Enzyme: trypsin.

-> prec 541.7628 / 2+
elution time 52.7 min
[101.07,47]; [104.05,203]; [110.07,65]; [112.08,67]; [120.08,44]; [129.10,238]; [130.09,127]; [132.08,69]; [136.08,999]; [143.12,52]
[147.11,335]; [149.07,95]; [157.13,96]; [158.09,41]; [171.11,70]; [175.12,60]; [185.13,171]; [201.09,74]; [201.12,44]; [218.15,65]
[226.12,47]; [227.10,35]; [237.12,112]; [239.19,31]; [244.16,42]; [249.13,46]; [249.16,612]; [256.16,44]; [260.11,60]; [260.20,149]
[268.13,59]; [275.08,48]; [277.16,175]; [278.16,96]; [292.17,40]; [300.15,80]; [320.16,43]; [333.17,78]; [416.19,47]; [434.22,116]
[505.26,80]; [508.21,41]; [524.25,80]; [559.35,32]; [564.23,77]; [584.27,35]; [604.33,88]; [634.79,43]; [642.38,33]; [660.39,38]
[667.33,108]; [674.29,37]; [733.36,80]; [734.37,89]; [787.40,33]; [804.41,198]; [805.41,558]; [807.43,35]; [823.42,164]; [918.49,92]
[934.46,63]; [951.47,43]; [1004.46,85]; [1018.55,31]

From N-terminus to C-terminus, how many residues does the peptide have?
The peptide has 8 residues.

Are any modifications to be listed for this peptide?
Yes. What should be reported: formylation on K3.

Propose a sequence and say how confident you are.
MQK[+27.9949]YEDIK
Match probability: 0.90
Competing matches: none

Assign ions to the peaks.
101.07 [Q immonium], 104.05 [M immonium], 129.10 [y1-H2O], 130.09 [y1-NH3], 136.08 [Y immonium], 147.11 [y1], 260.11 [b2], 260.20 [y2], 292.17 [int(K[+27.9949]Y-CO)], 320.16 [int(K[+27.9949]Y)], 416.19 [b3], 564.23 [int(K[+27.9949]YED)], 667.33 [y5], 805.41 [y6-H2O], 823.42 [y6], 934.46 [y7-NH3], 951.47 [y7]

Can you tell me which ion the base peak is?
What appears at m/z 136.08 is Y immonium, namely the immonium ion of tyrosine.

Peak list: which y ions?
y1, y2, y5, y6 and y7.